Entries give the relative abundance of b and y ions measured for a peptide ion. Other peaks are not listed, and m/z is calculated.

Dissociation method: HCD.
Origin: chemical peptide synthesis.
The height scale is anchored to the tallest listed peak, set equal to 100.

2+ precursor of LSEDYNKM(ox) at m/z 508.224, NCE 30
166.053: 18 <y1>
201.123: 62 <b2>
286.131: 3 <y4²⁺>
294.148: 35 <y2>
330.166: 3 <b3>
408.191: 27 <y3>
445.193: 8 <b4>
451.682: 7 <y7²⁺>
571.254: 32 <y4>
608.256: 2 <b5>
686.281: 52 <y5>
815.324: 64 <y6>
902.356: 100 <y7>

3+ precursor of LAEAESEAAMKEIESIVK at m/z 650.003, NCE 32
147.113: 27 <y1>
185.128: 87 <b2>
246.181: 30 <y2>
314.171: 21 <b3>
359.265: 3 <y3>
446.297: 16 <y4>
473.284: 3 <y8²⁺>
574.323: 4 <y10²⁺>
575.340: 5 <y5>
609.842: 15 <y11²⁺>
674.363: 10 <y12²⁺>
688.424: 12 <y6>
717.879: 50 <y13²⁺>
782.400: 41 <y14²⁺>
817.467: 24 <y7>
817.919: 70 <y15²⁺>
882.440: 100 <y16²⁺>
917.959: 71 <y17²⁺>
945.562: 19 <y8>
1076.602: 20 <y9>
1147.639: 19 <y10>
1218.676: 18 <y11>
1347.719: 4 <y12>
1434.751: 5 <y13>

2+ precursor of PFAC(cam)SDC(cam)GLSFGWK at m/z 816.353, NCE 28
147.113: 26 <y1>
245.128: 100 <b2>
316.166: 52 <b3>
333.192: 11 <y2>
390.214: 36 <y3>
476.196: 12 <b4>
537.282: 20 <y4>
624.314: 34 <y5>
678.255: 11 <b6>
794.420: 43 <y7>
954.450: 27 <y8>
1069.477: 18 <y9>
1156.509: 52 <y10>
1316.540: 50 <y11>
1387.577: 71 <y12>

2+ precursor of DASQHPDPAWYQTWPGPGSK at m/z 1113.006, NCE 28
234.145: 1 <y2>
388.219: 12 <y4>
445.241: 8 <y5>
539.221: 56 <b5>
542.293: 100 <y6>
636.274: 2 <b6>
728.373: 13 <y7>
751.301: 45 <b7>
829.420: 9 <y8>
843.899: 5 <y15²⁺>
912.429: 20 <y16²⁺>
919.390: 6 <b9>
957.479: 5 <y9>
1019.974: 6 <y18²⁺>
1055.493: 19 <y19²⁺>
1105.470: 11 <b10>
1120.542: 9 <y10>
1268.533: 3 <b11>
1306.621: 6 <y11>
1396.592: 6 <b12>
1474.711: 28 <y13>
1497.639: 4 <b13>
1683.719: 12 <b14>
1686.791: 20 <y15>

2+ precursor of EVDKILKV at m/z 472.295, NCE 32
118.086: 63 <y1>
229.118: 12 <b2>
246.181: 100 <y2>
300.726: 7 <y5²⁺>
358.239: 7 <y6²⁺>
359.265: 27 <y3>
407.773: 13 <y7²⁺>
413.755: 48 <b7²⁺>
585.324: 35 <b5>
600.444: 13 <y5>
698.408: 21 <b6>
715.471: 69 <y6>
814.540: 7 <y7>
826.503: 23 <b7>

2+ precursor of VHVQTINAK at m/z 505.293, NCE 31
147.113: 11 <y1>
218.150: 8 <y2>
237.135: 100 <b2>
332.193: 16 <y3>
336.203: 22 <b3>
445.277: 6 <y4>
455.759: 81 <y8²⁺>
464.262: 4 <b4>
546.325: 13 <y5>
565.309: 5 <b5>
674.383: 28 <y6>
678.393: 3 <b6>
773.452: 72 <y7>
792.436: 4 <b7>
863.473: 2 <b8>
910.510: 2 <y8>

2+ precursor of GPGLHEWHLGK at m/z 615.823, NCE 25
147.113: 6 <y1>
155.081: 6 <b2>
204.134: 71 <y2>
212.103: 18 <b3>
317.218: 53 <y3>
325.187: 23 <b4>
453.733: 39 <y7²⁺>
454.277: 16 <y4>
457.717: 30 <b8²⁺>
462.246: 38 <b5>
510.275: 20 <y8²⁺>
514.259: 50 <b9²⁺>
538.785: 51 <y9²⁺>
542.770: 46 <b10²⁺>
587.312: 38 <y10²⁺>
591.289: 25 <b6>
640.357: 34 <y5>
769.399: 43 <y6>
777.368: 20 <b7>
906.458: 100 <y7>
914.427: 53 <b8>
1027.511: 82 <b9>
1076.564: 23 <y9>
1084.532: 21 <b10>

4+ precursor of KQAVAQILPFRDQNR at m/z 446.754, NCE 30
175.119: 6 <y1>
311.495: 5 <y7³⁺>
313.685: 3 <b6²⁺>
328.198: 2 <b3>
370.227: 1 <b7²⁺>
417.220: 5 <y3>
418.212: 4 <y6²⁺>
427.266: 8 <b4>
466.738: 100 <y7²⁺>
498.303: 8 <b5>
523.281: 32 <y8²⁺>
579.823: 22 <y9²⁺>
626.362: 16 <b6>
643.852: 4 <y10²⁺>
679.370: 1 <y11²⁺>
739.446: 11 <b7>

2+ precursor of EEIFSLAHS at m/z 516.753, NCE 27
259.092: 50 <b2>
387.711: 38 <y7²⁺>
427.230: 93 <y4>
514.262: 2 <y5>
661.330: 2 <y6>
774.414: 100 <y7>
903.457: 6 <y8>

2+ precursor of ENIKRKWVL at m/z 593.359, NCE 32
132.102: 7 <y1>
231.170: 11 <y2>
244.093: 40 <b2>
415.274: 11 <y6²⁺>
471.816: 14 <y7²⁺>
478.277: 34 <b7²⁺>
527.811: 100 <b8²⁺>
528.837: 19 <y8²⁺>
641.373: 7 <b5>
701.446: 26 <y5>
769.468: 26 <b6>
829.541: 48 <y6>
942.625: 26 <y7>
955.547: 17 <b7>

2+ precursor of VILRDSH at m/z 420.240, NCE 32
156.077: 44 <y1>
213.160: 13 <b2>
243.109: 21 <y2>
314.164: 4 <y5²⁺>
358.136: 7 <y3>
370.706: 28 <y6²⁺>
514.237: 11 <y4>
597.372: 28 <b5>
627.321: 100 <y5>
684.404: 13 <b6>
740.405: 55 <y6>

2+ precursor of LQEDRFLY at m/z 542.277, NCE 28
182.081: 41 <y1>
242.150: 30 <b2>
295.165: 5 <y2>
371.193: 2 <b3>
395.198: 9 <b6²⁺>
451.740: 8 <b7²⁺>
485.735: 7 <y7²⁺>
598.335: 3 <y4>
642.321: 4 <b5>
713.362: 16 <y5>
789.389: 18 <b6>
842.404: 100 <y6>
902.473: 26 <b7>
970.463: 20 <y7>